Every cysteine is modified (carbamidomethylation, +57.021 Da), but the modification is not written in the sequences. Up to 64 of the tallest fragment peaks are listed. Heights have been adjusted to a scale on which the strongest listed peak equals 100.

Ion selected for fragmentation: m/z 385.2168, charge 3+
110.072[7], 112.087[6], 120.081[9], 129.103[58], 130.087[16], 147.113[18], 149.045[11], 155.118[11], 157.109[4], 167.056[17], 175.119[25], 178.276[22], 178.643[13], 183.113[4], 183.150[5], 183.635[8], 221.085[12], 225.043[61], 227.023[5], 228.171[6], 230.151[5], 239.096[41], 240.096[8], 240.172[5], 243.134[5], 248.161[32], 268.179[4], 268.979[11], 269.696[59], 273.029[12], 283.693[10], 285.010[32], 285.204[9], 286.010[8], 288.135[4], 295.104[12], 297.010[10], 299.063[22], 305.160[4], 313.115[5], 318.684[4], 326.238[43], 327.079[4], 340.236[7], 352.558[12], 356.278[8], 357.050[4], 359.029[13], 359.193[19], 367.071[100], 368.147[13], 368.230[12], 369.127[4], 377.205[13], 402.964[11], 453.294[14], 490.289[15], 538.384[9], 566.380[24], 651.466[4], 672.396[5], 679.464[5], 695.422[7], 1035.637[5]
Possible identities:
1. RKVS[Phospho]IIETK, probability 99%
Modifications: phosphorylation on S4 | Chemical formula: C47H89N14O17P | Precursor error: +1.6 ppm | Matched intensity: 30% | Residues whose order the peaks leave open: R1-K2, V3-I5
Fragment annotation: 147.113 -> y1, 248.161 -> y2, 377.205 -> y3, 490.289 -> y4, 285.204 -> b2, 129.103 -> y1-H2O, 130.087 -> y1-NH3, 230.151 -> y2-H2O, 359.193 -> y3-H2O, 672.396 -> y6-H3PO4, 268.179 -> b2-NH3, 183.635 -> b3-H2O++, 453.294 -> b4-H3PO4, 566.380 -> b5-H3PO4, 283.693 -> b5-H3PO4++, 679.464 -> b6-H3PO4, 340.236 -> b6-H3PO4++, 356.278 -> a3, 352.558 -> p-H3PO4+++, 112.087 -> R-NH3 immonium

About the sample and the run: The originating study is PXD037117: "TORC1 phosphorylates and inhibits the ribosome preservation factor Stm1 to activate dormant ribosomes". Species listed for the study: Saccharomyces cerevisiae and Homo sapiens. Sample conditions: extract: phosphopeptides (Fe(III)-IMAC enrichment). The measurements were made on Orbitrap Fusion Lumos.